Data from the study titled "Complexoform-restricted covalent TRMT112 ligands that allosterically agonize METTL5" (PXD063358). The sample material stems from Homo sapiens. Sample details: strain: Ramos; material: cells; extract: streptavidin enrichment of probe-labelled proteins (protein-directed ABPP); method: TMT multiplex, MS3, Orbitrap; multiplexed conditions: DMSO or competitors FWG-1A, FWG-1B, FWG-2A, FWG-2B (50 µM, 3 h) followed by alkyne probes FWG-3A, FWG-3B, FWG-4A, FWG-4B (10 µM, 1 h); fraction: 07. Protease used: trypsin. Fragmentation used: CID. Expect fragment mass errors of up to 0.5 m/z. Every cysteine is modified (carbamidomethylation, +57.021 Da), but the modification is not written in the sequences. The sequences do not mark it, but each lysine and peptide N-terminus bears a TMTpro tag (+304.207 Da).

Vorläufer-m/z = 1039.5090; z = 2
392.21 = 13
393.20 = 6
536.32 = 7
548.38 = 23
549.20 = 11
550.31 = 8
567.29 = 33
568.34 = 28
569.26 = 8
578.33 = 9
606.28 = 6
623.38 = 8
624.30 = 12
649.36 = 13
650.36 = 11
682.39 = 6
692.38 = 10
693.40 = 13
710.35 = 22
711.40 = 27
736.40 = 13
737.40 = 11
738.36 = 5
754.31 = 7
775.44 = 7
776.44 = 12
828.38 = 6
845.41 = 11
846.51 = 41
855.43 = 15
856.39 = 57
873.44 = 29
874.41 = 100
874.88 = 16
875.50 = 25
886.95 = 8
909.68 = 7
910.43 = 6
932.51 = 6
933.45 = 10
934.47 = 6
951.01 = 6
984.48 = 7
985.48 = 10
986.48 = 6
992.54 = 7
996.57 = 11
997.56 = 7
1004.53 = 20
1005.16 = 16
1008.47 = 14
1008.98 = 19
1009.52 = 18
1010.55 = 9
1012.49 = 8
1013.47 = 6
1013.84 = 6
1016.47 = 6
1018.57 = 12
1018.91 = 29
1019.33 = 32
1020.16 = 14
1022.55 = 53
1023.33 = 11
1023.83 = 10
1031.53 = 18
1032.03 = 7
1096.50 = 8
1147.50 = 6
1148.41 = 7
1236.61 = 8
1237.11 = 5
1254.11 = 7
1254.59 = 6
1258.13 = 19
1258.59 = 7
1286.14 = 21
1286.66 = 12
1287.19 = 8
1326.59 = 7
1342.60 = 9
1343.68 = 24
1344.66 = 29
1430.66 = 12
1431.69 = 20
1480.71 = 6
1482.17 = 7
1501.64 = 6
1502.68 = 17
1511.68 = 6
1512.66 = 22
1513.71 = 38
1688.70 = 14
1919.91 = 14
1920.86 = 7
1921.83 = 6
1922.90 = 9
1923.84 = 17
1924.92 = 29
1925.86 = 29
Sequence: SWASPVYTEADGTFSR
Posterior probability: 90%
Formula: C87[13C]7H137N21[15N]2O30 | Calculated monoisotopic mass: 2077.0077 Da | Backbone bonds with an ion: 8 of 15 | Precursor neutral mass: 2077.003 Da | Stretches of unproven order: Y7-A10, G12-R16
Fragment ions:
392.21  b1
567.29  y5
578.33  b2
623.38  y11(2+)
649.36  b3
682.39  y6
736.40  b4
932.51  b6
1342.60  y12
1511.68  b11